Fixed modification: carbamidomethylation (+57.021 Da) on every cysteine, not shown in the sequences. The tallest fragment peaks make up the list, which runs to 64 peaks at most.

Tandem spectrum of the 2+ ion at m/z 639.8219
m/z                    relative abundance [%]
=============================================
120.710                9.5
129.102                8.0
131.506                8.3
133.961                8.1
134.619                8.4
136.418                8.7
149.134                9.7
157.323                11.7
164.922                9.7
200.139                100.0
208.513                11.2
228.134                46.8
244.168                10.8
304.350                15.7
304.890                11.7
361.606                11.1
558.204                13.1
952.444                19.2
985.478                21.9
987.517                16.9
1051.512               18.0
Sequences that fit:
* NIVNSM[Oxidation]SATTPK	90%
Modified residues: oxidation on M6
Formula: C52H91N15O20S
Theoretical neutral mass: 1277.6286 Da
Mass error: +0.5 ppm
Cleavages seen: 3 of 11
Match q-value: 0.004
Protein: Telomere-associated protein RIF1 (LOC113505627, A0A7E5WTS0)
Protein positions: 1049-1060
Observed mass: 1277.629 Da
Assignments: 200.139 a2, 228.134 b2, 952.444 y9, 1051.512 y10, 987.517 y10-CH4SO, 244.168 y2, 129.102 y1-H2O

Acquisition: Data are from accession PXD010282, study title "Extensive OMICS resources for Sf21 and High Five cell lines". Species listed for the study: Spodoptera frugiperda and Trichoplusia ni. Experimental condition: strain: High Five; material: cells; extract: tryptic peptides, high pH reversed-phase prefractionated; method: MaxQuant Andromeda peak list, HCD FTMS. Digest: trypsin. Charge deconvolution was applied to those fragments whose charge was readable.